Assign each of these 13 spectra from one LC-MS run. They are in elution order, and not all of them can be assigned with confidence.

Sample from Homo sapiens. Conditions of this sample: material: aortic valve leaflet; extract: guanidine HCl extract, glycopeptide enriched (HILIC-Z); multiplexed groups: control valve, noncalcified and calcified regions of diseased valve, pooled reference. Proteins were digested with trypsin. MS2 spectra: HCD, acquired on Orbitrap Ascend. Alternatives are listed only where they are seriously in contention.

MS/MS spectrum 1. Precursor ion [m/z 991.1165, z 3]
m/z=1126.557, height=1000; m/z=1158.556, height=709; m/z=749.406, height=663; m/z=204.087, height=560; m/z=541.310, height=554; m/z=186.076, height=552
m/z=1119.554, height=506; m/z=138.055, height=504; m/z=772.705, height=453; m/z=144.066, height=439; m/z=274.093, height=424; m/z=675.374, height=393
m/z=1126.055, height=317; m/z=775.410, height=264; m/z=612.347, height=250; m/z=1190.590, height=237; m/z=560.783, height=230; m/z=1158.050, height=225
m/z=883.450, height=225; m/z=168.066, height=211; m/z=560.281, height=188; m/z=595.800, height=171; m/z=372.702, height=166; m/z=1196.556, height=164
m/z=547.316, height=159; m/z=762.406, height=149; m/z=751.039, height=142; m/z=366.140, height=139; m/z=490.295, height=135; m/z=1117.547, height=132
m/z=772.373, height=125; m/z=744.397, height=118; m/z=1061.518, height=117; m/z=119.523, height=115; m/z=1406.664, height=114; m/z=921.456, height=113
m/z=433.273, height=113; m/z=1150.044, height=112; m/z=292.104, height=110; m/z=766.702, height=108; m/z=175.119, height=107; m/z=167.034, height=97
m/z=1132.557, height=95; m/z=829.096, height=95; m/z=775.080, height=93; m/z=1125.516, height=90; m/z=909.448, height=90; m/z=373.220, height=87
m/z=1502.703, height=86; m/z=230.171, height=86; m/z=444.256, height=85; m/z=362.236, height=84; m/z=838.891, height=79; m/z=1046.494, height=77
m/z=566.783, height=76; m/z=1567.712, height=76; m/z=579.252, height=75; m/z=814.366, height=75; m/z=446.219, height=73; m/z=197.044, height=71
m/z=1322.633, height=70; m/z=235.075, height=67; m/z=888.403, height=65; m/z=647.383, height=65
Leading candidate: [TMTpro]-GAGGQSM[Oxidation]SEAPTGDHAPAPTR + O-linked sugar of composition HexNAc1Hex1NeuAc1 (+656.228 Da) (site open)
How sure: probable
Precursor neutral mass: 2970.328 Da
Identified fragments:
749.406,y7
204.087,HexNAc
541.310,y5
186.076,HexNAc-H2O
1119.554,y11
138.055,HexNAc fragment
144.066,HexNAc fragment
274.093,NeuAc-H2O
675.374,b5
612.347,y6
1190.590,y12
560.783,y11^2 13C
1158.050,Y0^2
168.066,HexNAc-2H2O
560.281,y11^2
595.800,y12^2
1196.556,b10
547.316,b4
762.406,b6
366.140,HexHexNAc
490.295,b3
772.373,Y0^3
744.397,b6-18
1061.518,b9-64
1406.664,y14
921.456,y9
433.273,b2
292.104,NeuAc
175.119,y1
1132.557,b10-64
1125.516,b9
909.448,b7
373.220,y3
1502.703,b14-64
444.256,y4
362.236,b1
579.252,internal-PTGDHA
235.075,internal-SM[Oxidation]
647.383,a5

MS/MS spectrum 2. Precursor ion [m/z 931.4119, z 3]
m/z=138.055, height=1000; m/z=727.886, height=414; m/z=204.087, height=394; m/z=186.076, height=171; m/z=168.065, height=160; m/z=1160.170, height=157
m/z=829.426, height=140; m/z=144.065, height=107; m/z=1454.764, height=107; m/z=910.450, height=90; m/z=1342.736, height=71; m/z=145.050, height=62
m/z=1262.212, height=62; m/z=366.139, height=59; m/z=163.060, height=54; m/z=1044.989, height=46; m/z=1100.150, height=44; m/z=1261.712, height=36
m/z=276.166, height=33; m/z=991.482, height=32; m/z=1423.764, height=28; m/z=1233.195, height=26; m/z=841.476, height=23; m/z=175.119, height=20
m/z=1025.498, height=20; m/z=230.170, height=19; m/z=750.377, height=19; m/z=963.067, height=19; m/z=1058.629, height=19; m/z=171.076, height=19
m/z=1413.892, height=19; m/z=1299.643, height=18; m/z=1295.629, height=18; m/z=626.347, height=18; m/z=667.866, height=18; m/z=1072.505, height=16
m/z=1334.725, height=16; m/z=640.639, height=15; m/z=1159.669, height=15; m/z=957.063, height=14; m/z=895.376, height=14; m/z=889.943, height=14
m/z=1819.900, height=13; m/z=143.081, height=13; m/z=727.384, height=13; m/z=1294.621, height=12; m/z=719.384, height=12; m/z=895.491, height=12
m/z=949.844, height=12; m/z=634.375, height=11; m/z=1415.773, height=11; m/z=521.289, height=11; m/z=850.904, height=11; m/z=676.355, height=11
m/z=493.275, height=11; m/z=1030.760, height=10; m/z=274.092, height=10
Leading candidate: [TMTpro]-SELVN[Glycan:HexNAc2Hex7]ETR
How sure: probable
Calculated mass: 2791.2076 Da; Precursor neutral mass: 2791.214 Da
Identified fragments:
138.055,HexNAc fragment
727.886,Y1^2
204.087,HexNAc
186.076,HexNAc-H2O
168.065,HexNAc-2H2O
829.426,Y2^2
144.065,HexNAc fragment
1454.764,Y1
910.450,Y3^2
366.139,HexHexNAc
276.166,y2
991.482,Y4^2
175.119,y1
626.347,Y0^2
1072.505,Y5^2
1819.900,Y3
634.375,b3
521.289,b2

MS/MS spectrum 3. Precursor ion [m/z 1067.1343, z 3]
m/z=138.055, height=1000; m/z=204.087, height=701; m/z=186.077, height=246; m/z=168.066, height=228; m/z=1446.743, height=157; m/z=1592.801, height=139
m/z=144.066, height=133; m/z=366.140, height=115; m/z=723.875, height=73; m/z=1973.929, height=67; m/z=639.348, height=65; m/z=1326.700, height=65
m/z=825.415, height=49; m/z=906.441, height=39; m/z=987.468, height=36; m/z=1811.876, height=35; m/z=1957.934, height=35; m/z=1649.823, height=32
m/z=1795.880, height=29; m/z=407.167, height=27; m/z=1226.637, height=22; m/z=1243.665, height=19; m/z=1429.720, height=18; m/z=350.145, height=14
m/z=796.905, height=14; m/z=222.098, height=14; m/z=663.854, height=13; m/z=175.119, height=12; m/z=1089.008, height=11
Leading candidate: [TMTpro]-ANDTSYIR plus an N-glycan near 1956 Da; its composition is open
How sure: probable
Precursor neutral mass: 3198.381 Da
Identified fragments:
138.055,HexNAc fragment
204.087,HexNAc
186.077,HexNAc-H2O
168.066,HexNAc-2H2O
1446.743,Y1
1592.801,Y1+Fuc
144.066,HexNAc fragment
366.140,HexHexNAc
723.875,Y1^2
1973.929,Y4
639.348,y5
825.415,Y2^2
906.441,Y3^2
987.468,Y4^2
1811.876,Y3
1649.823,Y2
1795.880,Y2+Fuc
1243.665,Y0
796.905,Y1+Fuc^2
175.119,y1

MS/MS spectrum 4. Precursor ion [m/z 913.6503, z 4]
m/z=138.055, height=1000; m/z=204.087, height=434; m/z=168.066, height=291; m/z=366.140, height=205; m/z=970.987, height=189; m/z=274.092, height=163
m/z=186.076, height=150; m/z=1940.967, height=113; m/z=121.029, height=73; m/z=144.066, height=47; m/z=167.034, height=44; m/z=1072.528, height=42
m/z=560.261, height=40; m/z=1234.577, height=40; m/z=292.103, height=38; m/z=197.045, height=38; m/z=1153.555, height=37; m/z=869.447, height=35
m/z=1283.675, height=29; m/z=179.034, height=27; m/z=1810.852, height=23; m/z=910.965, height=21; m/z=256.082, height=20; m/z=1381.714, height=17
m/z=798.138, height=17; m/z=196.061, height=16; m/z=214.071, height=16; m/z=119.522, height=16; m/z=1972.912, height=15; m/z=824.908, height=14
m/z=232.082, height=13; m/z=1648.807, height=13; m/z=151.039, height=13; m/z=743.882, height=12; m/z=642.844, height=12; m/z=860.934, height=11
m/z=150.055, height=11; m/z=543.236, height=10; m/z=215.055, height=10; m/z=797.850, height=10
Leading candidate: no confident match
Precursor neutral mass: 3650.572 Da

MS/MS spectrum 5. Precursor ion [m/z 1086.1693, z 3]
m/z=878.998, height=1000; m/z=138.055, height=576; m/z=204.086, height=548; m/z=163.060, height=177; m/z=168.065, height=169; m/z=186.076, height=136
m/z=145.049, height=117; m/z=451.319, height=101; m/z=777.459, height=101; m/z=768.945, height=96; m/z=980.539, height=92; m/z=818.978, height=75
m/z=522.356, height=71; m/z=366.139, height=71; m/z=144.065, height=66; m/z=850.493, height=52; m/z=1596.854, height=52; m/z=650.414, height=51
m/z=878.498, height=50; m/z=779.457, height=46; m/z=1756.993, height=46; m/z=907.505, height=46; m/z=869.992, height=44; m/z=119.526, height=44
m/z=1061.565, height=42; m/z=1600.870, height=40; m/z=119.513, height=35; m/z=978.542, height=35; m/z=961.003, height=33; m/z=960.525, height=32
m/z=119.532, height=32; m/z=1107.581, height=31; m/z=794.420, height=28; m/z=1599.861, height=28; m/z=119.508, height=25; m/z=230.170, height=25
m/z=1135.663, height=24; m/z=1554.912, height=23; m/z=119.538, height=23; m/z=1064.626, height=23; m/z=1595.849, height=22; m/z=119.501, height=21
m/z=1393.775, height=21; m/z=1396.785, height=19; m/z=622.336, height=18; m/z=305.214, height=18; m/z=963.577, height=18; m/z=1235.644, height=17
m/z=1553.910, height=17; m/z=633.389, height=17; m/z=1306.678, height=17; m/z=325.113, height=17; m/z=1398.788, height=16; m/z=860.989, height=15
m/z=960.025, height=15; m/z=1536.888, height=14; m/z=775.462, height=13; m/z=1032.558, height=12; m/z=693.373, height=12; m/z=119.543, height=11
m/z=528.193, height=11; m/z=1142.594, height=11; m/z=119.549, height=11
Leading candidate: [TMTpro]-N[Glycan:HexNAc2Hex8]ATLAEQAK[TMTpro]
How sure: probable
Calculated mass: 3255.4883 Da; Precursor neutral mass: 3255.486 Da
Identified fragments:
878.998,Y1^2
138.055,HexNAc fragment
204.086,HexNAc
168.065,HexNAc-2H2O
186.076,HexNAc-H2O
451.319,y1
777.459,Y0^2
980.539,Y2^2
522.356,y2
366.139,HexHexNAc
144.065,HexNAc fragment
850.493,y5
650.414,y3
779.457,y4
1756.993,Y1
1061.565,Y3^2
1135.663,y8
1554.912,Y0 13C
1064.626,y7
305.214,tag ion
963.577,y6
1553.910,Y0
633.389,y3-17
775.462,b5
1032.558,b7
528.193,Hex2HexNAc
1142.594,Y4^2

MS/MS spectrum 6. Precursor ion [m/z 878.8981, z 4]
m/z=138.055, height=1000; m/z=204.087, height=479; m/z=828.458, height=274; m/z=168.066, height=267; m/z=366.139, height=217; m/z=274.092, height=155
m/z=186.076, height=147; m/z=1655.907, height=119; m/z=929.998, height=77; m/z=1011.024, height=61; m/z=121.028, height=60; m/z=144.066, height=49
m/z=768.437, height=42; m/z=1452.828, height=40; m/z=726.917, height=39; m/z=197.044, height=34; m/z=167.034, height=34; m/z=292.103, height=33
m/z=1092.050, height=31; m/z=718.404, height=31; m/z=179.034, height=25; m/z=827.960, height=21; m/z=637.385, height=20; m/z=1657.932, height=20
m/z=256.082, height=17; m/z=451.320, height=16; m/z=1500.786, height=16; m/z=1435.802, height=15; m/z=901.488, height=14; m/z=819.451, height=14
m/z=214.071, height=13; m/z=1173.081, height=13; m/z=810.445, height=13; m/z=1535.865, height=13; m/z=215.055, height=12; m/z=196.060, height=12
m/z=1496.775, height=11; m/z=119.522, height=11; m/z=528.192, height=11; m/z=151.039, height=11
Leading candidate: [TMTpro]-GPN[Glycan:HexNAc4Hex5Fuc1NeuAc1]GSVGEK[TMTpro]
How sure: probable
Calculated mass: 3511.5579 Da; Precursor neutral mass: 3511.563 Da
Identified fragments:
138.055,HexNAc fragment
204.087,HexNAc
828.458,Y1^2
168.066,HexNAc-2H2O
366.139,HexHexNAc
274.092,NeuAc-H2O
186.076,HexNAc-H2O
1655.907,Y1
929.998,Y2^2
1011.024,Y3^2
144.066,HexNAc fragment
1452.828,Y0
726.917,Y0^2
292.103,NeuAc
1092.050,Y4^2
637.385,y3
451.320,y1
901.488,Y1+Fuc^2
1173.081,Y5^2
528.192,Hex2HexNAc

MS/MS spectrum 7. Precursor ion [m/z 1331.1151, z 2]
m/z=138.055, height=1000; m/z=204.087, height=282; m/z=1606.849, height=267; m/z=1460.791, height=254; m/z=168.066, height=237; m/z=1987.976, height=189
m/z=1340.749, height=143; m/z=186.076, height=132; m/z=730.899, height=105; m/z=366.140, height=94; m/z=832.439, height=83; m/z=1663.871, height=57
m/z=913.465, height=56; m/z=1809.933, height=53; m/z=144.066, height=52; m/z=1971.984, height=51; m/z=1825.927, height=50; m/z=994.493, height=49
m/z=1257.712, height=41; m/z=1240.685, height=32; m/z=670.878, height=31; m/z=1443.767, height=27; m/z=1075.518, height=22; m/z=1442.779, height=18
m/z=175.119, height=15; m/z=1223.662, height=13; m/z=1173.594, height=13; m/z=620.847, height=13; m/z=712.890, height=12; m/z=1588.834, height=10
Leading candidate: unassigned
Precursor neutral mass: 2660.216 Da

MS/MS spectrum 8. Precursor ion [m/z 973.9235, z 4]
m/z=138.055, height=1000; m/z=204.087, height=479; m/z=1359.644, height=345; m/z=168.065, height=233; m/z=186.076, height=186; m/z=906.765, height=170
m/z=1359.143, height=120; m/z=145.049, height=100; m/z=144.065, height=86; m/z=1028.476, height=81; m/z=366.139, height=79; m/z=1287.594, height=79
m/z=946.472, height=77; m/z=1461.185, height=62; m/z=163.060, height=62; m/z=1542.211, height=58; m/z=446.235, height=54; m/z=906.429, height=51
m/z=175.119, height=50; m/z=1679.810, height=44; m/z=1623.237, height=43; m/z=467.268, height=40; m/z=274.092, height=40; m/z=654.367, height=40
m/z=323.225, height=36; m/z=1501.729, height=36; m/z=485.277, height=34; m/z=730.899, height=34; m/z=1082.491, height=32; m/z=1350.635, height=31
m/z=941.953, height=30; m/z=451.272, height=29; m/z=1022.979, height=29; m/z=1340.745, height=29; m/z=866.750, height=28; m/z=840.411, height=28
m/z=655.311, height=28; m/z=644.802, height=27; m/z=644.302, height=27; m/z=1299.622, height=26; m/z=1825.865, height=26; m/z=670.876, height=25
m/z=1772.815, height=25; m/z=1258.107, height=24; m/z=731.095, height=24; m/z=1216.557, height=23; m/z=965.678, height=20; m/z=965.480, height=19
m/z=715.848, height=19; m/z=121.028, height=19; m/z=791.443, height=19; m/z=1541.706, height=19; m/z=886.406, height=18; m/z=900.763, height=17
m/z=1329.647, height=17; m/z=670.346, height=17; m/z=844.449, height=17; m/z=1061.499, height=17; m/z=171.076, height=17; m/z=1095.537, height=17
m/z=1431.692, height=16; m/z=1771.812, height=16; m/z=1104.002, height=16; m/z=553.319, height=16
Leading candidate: [TMTpro]-YRC[Carbamidomethyl]NDTIPEDYETHQLR plus an N-glycan near 1378 Da; its composition is open
How sure: probable
Precursor neutral mass: 3891.665 Da
Identified fragments:
138.055,HexNAc fragment
204.087,HexNAc
1359.644,Y1^2 13C
168.065,HexNAc-2H2O
186.076,HexNAc-H2O
1359.143,Y1^2
144.065,HexNAc fragment
366.139,HexHexNAc
1287.594,y10
946.472,y7
1542.211,Y3^2 13C
906.429,Y1^3
175.119,y1
654.367,y5
1501.729,y12
644.802,y10^2 13C
644.302,y10^2
1541.706,Y3^2
1061.499,y8
553.319,y4

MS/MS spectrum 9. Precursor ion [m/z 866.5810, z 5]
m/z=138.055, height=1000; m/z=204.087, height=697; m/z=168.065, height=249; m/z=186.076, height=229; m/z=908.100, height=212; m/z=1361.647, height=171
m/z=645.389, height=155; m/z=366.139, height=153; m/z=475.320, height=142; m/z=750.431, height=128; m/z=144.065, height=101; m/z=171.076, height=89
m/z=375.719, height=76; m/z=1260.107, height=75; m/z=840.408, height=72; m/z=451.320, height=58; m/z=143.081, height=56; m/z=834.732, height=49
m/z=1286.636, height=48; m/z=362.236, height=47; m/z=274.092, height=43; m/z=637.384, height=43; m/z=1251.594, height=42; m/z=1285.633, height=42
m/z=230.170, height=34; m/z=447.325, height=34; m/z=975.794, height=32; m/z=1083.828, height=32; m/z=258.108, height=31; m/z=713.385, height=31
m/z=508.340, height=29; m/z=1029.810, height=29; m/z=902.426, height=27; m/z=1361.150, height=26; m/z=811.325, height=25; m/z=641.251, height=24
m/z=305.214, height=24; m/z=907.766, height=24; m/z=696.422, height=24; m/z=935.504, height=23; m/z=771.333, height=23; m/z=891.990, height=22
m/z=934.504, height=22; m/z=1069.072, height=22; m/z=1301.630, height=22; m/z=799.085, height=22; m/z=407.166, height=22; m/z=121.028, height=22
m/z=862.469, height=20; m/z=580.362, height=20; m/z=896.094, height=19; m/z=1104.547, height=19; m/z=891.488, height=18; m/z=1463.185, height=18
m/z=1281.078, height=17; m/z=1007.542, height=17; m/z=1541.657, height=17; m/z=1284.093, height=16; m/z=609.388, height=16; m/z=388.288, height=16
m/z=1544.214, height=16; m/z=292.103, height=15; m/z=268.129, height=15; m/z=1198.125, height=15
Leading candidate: [TMTpro]-C[Carbamidomethyl]IGRDEC[Carbamidomethyl]WC[Carbamidomethyl]PANSTGK[TMTpro] carrying about 1810 Da of N-glycan of unsettled composition
How sure: probable
Precursor neutral mass: 4327.869 Da
Identified fragments:
138.055,HexNAc fragment
204.087,HexNAc
168.065,HexNAc-2H2O
186.076,HexNAc-H2O
908.100,Y1^3
1361.647,Y1^2
366.139,HexHexNAc
144.065,HexNAc fragment
1260.107,Y0^2
840.408,Y0^3
451.320,y1
975.794,Y2^3
1083.828,Y4^3
508.340,y2
1029.810,Y3^3
305.214,tag ion
696.422,y4
771.333,b9^2
1463.185,Y2^2
1541.657,b9
609.388,y3
1544.214,Y3^2

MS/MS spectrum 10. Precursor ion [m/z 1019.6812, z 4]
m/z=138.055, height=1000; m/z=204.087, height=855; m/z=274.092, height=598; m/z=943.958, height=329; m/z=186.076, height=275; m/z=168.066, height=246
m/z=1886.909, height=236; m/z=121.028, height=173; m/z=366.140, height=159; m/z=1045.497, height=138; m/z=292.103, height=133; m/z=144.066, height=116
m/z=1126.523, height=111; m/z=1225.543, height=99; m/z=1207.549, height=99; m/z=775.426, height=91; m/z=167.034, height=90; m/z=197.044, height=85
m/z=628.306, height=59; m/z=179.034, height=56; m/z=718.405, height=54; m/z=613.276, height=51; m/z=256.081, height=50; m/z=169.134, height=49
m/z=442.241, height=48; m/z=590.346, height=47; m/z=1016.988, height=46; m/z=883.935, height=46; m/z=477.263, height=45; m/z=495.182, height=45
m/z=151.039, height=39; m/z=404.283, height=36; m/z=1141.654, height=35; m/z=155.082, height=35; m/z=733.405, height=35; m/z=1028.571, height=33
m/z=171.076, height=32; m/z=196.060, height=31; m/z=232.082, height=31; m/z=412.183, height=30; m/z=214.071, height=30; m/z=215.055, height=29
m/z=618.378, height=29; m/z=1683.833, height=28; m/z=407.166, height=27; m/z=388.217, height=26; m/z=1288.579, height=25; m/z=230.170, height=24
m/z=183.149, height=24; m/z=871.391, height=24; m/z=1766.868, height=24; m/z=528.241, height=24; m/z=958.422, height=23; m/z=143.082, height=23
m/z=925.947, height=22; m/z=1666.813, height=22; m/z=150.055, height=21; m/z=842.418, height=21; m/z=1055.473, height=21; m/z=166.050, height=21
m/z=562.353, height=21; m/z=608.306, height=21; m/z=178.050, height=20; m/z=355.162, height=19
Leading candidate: [TMTpro]-VVDDVSN[Glycan:HexNAc5Hex4Fuc1NeuAc2]QTSC[Carbamidomethyl]R
How sure: probable
Calculated mass: 4074.6787 Da; Precursor neutral mass: 4074.696 Da
Identified fragments:
138.055,HexNAc fragment
204.087,HexNAc
274.092,NeuAc-H2O
943.958,Y1^2
186.076,HexNAc-H2O
168.066,HexNAc-2H2O
1886.909,Y1
366.140,HexHexNAc
1045.497,Y2^2
292.103,NeuAc
144.066,HexNAc fragment
1126.523,Y3^2
1207.549,Y4^2
1016.988,Y1+Fuc^2
404.283,b1
733.405,b4
618.378,b3
1683.833,Y0
1288.579,Y5^2
842.418,Y0^2

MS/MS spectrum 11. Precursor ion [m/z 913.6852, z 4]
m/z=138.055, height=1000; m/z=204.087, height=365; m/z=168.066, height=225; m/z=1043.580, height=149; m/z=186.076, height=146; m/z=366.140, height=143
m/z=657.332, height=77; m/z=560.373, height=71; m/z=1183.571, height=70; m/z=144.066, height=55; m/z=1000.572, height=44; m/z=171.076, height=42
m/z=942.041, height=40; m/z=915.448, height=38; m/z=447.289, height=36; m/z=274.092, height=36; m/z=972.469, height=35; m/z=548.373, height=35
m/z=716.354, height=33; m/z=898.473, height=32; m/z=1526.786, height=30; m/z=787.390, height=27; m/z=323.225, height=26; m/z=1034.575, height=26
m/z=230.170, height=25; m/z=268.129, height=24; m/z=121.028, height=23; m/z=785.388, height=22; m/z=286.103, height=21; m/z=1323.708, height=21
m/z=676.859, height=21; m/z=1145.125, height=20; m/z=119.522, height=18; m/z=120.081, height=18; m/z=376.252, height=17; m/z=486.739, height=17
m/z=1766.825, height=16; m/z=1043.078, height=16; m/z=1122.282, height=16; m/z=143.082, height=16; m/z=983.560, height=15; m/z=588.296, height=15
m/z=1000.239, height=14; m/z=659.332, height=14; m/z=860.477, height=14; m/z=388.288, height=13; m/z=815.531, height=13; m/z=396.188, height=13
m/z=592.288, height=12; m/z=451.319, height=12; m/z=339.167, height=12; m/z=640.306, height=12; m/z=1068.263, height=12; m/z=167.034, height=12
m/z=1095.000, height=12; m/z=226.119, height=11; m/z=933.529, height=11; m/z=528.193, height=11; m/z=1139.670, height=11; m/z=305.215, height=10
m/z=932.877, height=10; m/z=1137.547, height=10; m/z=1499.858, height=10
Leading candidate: [TMTpro]-AAIPSALDTNSSK[TMTpro] plus an N-glycan near 1769 Da; its composition is open
How sure: probable
Precursor neutral mass: 3650.712 Da
Identified fragments:
138.055,HexNAc fragment
204.087,HexNAc
168.066,HexNAc-2H2O
1043.580,Y1^2
186.076,HexNAc-H2O
366.140,HexHexNAc
560.373,b3
144.066,HexNAc fragment
942.041,Y0^2
447.289,b2
1323.708,y10
1145.125,Y2^2
376.252,b1
451.319,y1
528.193,Hex2HexNAc
305.215,tag ion

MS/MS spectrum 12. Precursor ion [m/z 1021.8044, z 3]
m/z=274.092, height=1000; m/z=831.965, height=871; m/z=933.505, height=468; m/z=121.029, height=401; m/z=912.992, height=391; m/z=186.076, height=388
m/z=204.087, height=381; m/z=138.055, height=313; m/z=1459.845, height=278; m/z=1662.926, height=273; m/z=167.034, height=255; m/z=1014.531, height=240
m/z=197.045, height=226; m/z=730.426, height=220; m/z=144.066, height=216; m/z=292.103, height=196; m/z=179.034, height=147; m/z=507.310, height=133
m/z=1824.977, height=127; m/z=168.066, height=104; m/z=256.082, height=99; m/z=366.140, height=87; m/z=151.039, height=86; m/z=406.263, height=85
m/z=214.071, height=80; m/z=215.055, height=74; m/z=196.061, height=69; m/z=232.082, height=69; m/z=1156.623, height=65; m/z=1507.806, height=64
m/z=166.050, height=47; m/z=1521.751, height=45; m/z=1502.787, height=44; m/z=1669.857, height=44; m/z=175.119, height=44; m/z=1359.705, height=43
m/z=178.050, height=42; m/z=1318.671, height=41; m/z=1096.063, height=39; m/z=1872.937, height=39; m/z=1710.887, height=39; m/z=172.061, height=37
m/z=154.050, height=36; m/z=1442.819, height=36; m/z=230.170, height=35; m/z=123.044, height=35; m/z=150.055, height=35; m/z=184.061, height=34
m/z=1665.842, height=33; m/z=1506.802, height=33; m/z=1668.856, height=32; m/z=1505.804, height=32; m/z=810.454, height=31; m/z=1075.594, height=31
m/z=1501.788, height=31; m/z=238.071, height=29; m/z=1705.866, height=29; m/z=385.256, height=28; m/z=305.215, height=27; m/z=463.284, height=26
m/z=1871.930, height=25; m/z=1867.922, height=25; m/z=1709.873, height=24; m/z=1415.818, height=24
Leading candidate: [TMTpro]-TTPPTTATPIR and O-linked sugar of composition HexNAc2Hex2NeuAc3 (+1603.551 Da), position not fixed by the fragments
How sure: probable
Precursor neutral mass: 3062.391 Da
Identified fragments:
274.092,NeuAc-H2O
831.965,Y1^2
186.076,HexNAc-H2O
204.087,HexNAc
138.055,HexNAc fragment
1459.845,Y0
1662.926,Y1
730.426,Y0^2
144.066,HexNAc fragment
292.103,NeuAc
507.310,b2
168.066,HexNAc-2H2O
366.140,HexHexNAc
406.263,b1
175.119,y1
1075.594,b8
385.256,y3
305.215,tag ion

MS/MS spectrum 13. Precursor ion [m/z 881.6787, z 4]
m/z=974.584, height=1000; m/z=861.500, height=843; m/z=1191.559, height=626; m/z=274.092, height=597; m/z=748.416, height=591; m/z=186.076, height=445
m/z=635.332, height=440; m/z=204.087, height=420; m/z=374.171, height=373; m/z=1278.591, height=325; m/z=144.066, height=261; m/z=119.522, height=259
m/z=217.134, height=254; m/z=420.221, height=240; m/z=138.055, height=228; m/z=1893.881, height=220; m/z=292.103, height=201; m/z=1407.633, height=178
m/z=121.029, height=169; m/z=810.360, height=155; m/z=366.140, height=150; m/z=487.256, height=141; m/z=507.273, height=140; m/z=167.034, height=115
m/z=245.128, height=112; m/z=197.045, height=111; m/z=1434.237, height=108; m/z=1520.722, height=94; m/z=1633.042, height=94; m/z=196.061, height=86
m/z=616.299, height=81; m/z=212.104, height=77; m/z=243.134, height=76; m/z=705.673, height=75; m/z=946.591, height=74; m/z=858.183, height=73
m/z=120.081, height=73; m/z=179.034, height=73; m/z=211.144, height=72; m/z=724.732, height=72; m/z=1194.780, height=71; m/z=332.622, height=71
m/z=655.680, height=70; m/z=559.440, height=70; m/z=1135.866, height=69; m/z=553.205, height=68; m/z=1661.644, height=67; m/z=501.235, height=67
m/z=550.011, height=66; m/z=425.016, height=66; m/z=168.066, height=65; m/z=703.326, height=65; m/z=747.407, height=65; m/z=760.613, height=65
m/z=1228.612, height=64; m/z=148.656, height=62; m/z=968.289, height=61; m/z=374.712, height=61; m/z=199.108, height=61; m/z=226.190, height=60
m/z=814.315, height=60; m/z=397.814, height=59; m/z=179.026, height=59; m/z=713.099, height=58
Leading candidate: [TMTpro]-SDQLILPFELESPNVATSSDSGTR plus O-linked sugar of composition HexNAc1Hex1NeuAc1 (+656.228 Da), site not determined
How sure: probable
Precursor neutral mass: 3522.686 Da
Identified fragments:
974.584,b6
861.500,b5
1191.559,y12
274.092,NeuAc-H2O
748.416,b4
186.076,HexNAc-H2O
635.332,b3
204.087,HexNAc
374.171,internal-PFE
1278.591,y13
144.066,HexNAc fragment
217.134,internal-PF-28
420.221,y4
138.055,HexNAc fragment
1893.881,y18
292.103,NeuAc
1407.633,y14
810.360,y8
366.140,HexHexNAc
487.256,internal-LPFE
507.273,b2
245.128,internal-PF
1434.237,Y0^2
1520.722,y15
616.299,internal-PFELE
212.104,internal-PN
243.134,internal-EL
946.591,a6
120.081,imm. F
211.144,internal-LP
168.066,HexNAc-2H2O
703.326,internal-PFELES